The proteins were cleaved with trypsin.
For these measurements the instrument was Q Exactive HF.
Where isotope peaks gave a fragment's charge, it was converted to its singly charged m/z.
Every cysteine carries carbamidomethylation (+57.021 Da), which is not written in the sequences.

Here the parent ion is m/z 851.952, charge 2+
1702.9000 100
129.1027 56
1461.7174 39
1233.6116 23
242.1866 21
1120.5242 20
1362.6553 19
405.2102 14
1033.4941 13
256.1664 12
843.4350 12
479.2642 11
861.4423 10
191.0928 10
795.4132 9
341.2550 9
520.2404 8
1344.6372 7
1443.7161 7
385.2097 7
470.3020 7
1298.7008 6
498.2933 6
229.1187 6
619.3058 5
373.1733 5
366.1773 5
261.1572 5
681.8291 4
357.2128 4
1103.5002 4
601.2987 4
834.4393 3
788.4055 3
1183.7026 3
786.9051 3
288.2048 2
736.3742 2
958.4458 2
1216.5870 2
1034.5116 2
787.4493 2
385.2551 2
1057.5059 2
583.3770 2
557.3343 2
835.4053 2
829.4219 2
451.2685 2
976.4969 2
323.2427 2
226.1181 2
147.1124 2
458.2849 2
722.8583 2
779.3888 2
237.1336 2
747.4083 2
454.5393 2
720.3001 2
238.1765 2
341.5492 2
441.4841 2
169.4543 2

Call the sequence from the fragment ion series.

Given a precursor m/z of 851.952 and a charge of 2+, the neutral mass equals 1701.889 Da.

y ladder, read from the C-terminal end, beginning with water plus a proton (19.018):
y1 147.1124: +128.0946 = K
y2 261.1572: +114.0448 = N
y4 405.2102: +144.0530 = maybe G + S; order not shown
y5 520.2404: +115.0302 = D
y6 619.3058: +99.0654 = V
y7 747.4083: +128.1025 = K
y8 861.4423: +114.0340 = N
y10 1033.4941: +172.0518 = maybe D + G; order not shown
y11 1120.5242: +87.0301 = S
y12 1233.6116: +113.0874 = L/I
y13 1362.6553: +129.0437 = E
y14 1461.7174: +99.0621 = V
End of the y ladder to MH+: 241.18 = maybe K + L/I; order not shown

We read the b series from the N-terminus, starting from a proton (1.007):
b2 242.1866: +241.1793 = maybe K + L/I; order not shown
b3 341.2550: +99.0684 = V
b4 470.3020: +129.0470 = E
b5 583.3770: +113.0750 = L/I
b(n) 1298.7008: +715.3238 = a gap that this step does not resolve

Combined: [241.1793 Da]VELS[172.0518 Da]NKVD[144.0530 Da]NK. These steps give only the mass of each gap. L stands for leucine or isoleucine, which have the same mass.

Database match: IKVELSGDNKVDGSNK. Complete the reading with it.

241.1793 = IK (calculated 241.179)
172.0518 = GD (calculated 172.048)
144.0530 = GS (calculated 144.053)
Total: 1701.890 Da calculated, 1701.889 Da from the precursor.

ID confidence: 99%
Matched peaks: 129.1027 is y1-H2O, 147.1124 is y1, 229.1187 is internal-VE, 242.1866 is b2, 261.1572 is y2, 323.2427 is b3-H2O, 341.2550 is b3, 357.2128 is internal-KVE, 373.1733 is internal-LSGD, 405.2102 is y4, 470.3020 is b4, 520.2404 is y5, 583.3770 is b5, 601.2987 is y6-H2O, 619.3058 is y6, 681.8291 is y13²⁺, 722.8583 is y14-NH3²⁺, 747.4083 is y7, 786.9051 is y15-NH3²⁺, 795.4132 is y15²⁺, 843.4350 is precursor-NH3²⁺, 861.4423 is y8, 1033.4941 is y10, 1103.5002 is y11-NH3, 1120.5242 is y11, 1216.5870 is y12-NH3, 1233.6116 is y12, 1298.7008 is b12, 1344.6372 is y13-H2O, 1362.6553 is y13, 1443.7161 is y14-H2O, 1461.7174 is y14, 1702.9000 is precursor